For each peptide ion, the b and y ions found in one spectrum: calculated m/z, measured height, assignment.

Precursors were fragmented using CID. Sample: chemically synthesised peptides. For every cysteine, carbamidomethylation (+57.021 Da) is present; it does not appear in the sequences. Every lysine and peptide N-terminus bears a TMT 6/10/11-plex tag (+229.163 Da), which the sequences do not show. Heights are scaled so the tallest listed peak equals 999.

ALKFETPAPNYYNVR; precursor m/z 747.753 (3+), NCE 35
301.207 / 40 b1; 386.278 / 170 b3(2+)
388.230 / 20 y3; 414.291 / 50 b2
459.812 / 150 b4(2+); 463.230 / 100 y7(2+)
524.334 / 999 b5(2+); 547.275 / 20 y9(2+)
551.294 / 80 y4; 574.858 / 979 b6(2+)
597.799 / 50 y10(2+); 623.384 / 40 b7(2+)
658.903 / 440 b8(2+); 662.320 / 20 y11(2+)
707.429 / 30 b9(2+); 714.357 / 90 y5
735.854 / 90 y12(2+); 764.450 / 150 b10(2+)
771.549 / 40 b3; 828.400 / 70 y6
845.982 / 170 b11(2+); 914.483 / 130 y13(2+)
918.618 / 20 b4; 925.453 / 470 y7
927.514 / 110 b12(2+); 971.025 / 230 y14(2+)
984.535 / 200 b13(2+); 996.490 / 70 y8
1034.069 / 140 b14(2+); 1047.660 / 70 b5
1093.542 / 599 y9; 1148.708 / 110 b6
1194.590 / 320 y10; 1316.798 / 40 b8
1323.633 / 40 y11; 1470.701 / 50 y12

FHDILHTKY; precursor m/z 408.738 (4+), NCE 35
182.081 / 164 y1; 257.652 / 999 b2(2+)
315.166 / 745 b3(2+); 320.697 / 54 y3(2+)
331.522 / 345 b6(3+); 365.205 / 436 b7(3+)
371.708 / 236 b4(2+); 377.239 / 418 b1
389.226 / 145 y4(2+); 419.238 / 18 y8(3+)
428.250 / 73 b5(2+); 445.768 / 218 y5(2+)
484.291 / 381 b8(3+); 496.779 / 400 b6(2+)
502.311 / 145 y6(2+); 514.298 / 91 b2
539.339 / 272 y2; 559.824 / 509 y7(2+)
629.324 / 91 b3; 640.387 / 182 y3
742.409 / 54 b4; 855.493 / 109 b5

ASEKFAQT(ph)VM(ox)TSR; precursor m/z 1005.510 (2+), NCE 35
301.207 / 100 b1; 363.199 / 90 y3
388.239 / 110 b2; 510.234 / 480 y4
517.282 / 370 b3; 568.744 / 30 y9(2+)
609.302 / 999 y5; 610.856 / 50 b7(2+)
701.363 / 130 b8(2+); 747.373 / 230 y10(2+)
750.897 / 120 b9(2+); 790.316 / 280 y6
824.415 / 150 b10(2+); 855.410 / 290 y12(2+)
874.540 / 739 b4; 918.375 / 310 y7
989.412 / 430 y8; 1021.608 / 330 b5
1092.645 / 500 b6; 1136.481 / 310 y9
1220.704 / 559 b7; 1401.718 / 110 b8
1493.739 / 180 y10; 1500.786 / 110 b9
1622.781 / 10 y11; 1647.822 / 120 b10
1709.813 / 50 y12; 1748.869 / 40 b11
1835.901 / 20 b12